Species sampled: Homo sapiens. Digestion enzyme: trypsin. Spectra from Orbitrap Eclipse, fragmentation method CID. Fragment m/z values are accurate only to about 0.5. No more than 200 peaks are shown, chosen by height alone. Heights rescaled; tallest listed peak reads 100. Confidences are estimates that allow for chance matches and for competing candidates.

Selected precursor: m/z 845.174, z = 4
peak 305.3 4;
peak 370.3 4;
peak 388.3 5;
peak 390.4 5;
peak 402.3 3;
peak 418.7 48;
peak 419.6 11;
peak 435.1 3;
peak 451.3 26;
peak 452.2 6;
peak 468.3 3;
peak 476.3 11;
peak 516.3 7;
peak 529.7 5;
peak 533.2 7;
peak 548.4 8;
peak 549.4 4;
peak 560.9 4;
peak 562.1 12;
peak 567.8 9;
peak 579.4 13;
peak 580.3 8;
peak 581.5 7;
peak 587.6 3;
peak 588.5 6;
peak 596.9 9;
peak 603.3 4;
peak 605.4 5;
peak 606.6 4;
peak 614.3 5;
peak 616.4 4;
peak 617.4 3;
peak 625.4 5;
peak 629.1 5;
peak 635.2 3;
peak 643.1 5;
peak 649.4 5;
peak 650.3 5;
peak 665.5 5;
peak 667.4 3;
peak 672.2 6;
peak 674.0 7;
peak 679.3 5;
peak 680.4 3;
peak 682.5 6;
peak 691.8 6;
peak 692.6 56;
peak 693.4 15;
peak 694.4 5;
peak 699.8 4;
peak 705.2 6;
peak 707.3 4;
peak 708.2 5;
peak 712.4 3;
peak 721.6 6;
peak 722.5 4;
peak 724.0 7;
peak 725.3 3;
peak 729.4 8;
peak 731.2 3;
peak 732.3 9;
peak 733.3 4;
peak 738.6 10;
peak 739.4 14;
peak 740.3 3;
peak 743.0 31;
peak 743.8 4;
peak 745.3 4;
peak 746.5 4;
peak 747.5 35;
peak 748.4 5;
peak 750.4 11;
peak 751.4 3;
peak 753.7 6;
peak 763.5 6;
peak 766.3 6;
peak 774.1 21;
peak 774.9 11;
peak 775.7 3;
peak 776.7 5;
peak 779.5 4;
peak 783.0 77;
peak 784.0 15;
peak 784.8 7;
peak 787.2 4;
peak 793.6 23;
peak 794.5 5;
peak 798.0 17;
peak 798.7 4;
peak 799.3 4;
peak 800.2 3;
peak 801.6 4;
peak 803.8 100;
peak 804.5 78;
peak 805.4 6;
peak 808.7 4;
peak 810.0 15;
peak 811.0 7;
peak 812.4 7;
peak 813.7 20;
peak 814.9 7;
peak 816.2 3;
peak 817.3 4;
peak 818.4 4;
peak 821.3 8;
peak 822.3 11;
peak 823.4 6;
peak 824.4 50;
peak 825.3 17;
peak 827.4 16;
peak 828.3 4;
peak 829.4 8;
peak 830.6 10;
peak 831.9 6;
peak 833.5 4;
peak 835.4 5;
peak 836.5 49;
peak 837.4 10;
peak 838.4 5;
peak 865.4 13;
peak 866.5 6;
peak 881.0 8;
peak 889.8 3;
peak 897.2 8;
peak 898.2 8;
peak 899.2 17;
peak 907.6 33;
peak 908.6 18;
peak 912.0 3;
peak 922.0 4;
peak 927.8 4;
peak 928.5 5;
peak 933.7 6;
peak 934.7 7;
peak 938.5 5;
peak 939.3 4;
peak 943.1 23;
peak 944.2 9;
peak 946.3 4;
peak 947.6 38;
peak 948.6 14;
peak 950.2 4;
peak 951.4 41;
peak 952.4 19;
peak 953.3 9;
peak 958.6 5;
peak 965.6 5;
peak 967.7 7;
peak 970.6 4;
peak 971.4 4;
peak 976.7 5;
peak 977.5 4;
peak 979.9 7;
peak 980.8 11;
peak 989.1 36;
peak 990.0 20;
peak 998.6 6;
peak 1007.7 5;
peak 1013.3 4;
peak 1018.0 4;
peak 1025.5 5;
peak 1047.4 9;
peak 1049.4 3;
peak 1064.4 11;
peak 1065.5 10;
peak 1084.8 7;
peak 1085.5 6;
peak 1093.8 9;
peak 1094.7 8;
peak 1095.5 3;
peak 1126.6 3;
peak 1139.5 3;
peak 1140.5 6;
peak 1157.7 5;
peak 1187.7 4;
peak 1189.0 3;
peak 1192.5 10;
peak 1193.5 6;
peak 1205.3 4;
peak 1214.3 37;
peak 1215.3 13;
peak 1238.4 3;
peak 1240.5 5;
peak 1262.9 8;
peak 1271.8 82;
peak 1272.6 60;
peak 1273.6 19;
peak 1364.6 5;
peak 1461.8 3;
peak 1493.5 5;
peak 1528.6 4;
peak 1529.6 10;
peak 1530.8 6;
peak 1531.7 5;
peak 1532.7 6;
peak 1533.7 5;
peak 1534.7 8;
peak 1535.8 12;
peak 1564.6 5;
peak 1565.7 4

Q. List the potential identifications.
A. (tmtpro)-SWEDNQQGDEALDTTK(tmtpro)DPC(cam)QK(tmtpro) - 0.99

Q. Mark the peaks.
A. y4 2+ at 418.7 | y1 at 451.3 | y1 13C at 452.2 | y5 2+ at 476.3 | y2 at 579.4 | b7 2+ at 596.9 | y6 2+ at 692.6 | b3 at 707.3 | b10-H2O 2+ at 738.6 | y3 at 739.4 | y3 13C at 740.3 | y7 2+ at 743.0 | b10 2+ at 747.5 | b11-H2O 2+ at 774.1 | b11 2+ at 783.0 | y8 2+ at 793.6 | b4-H2O at 804.5 | b4-H2O 13C at 805.4 | b4 at 822.3 | b4 13C at 823.4 | b12-H2O 2+ at 830.6 | y4 at 836.5 | y4 13C at 837.4 | y10 2+ at 907.6 | y11 2+ at 943.1 | b14 2+ at 947.6 | y5 at 951.4 | y5 13C at 952.4 | b15-H2O 2+ at 989.1 | b6-NH3 at 1047.4 | b6 at 1064.4 | y14 2+ at 1093.8 | b7 at 1192.5 | b7 13C at 1193.5 | b16 2+ at 1214.3 | b17 2+ at 1271.8 | b9 at 1364.6 | b11 at 1564.6 | b11 13C at 1565.7